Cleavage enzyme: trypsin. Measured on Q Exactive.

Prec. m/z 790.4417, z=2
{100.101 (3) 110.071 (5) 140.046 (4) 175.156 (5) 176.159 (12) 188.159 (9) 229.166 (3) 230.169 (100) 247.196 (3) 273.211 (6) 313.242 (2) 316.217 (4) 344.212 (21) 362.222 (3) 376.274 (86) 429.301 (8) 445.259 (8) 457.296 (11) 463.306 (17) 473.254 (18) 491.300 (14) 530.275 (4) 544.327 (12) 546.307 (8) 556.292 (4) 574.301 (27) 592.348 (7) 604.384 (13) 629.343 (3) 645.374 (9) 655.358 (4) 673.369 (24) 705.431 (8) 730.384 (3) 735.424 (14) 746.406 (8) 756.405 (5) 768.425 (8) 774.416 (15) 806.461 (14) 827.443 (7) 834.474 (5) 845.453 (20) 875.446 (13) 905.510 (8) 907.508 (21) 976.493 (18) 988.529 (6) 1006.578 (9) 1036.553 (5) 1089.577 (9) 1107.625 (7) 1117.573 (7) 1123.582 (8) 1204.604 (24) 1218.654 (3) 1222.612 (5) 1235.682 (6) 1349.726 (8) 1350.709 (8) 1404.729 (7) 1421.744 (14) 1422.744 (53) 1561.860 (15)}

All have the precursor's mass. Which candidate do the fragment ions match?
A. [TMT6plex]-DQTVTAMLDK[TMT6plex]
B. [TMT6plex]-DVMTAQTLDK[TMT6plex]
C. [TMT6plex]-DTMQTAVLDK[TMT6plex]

Choose A, [TMT6plex]-DQTVTAMLDK[TMT6plex].

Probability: 99%
Matched peaks:
230.169  intact tag
376.274  y1
574.301  b3
1204.604  b9
673.369  b4
907.508  y6
845.453  b6
473.254  b2
976.493  b7
774.416  b5
491.300  y2
735.424  y4
806.461  y5
604.384  y3
645.374  a4
1006.578  y7
1089.577  b8
546.307  a3
445.259  a2
1107.625  y8
827.443  b6-H2O
1235.682  y9
756.405  b5-H2O
556.292  b3-H2O
655.358  b4-H2O
1218.654  y9-NH3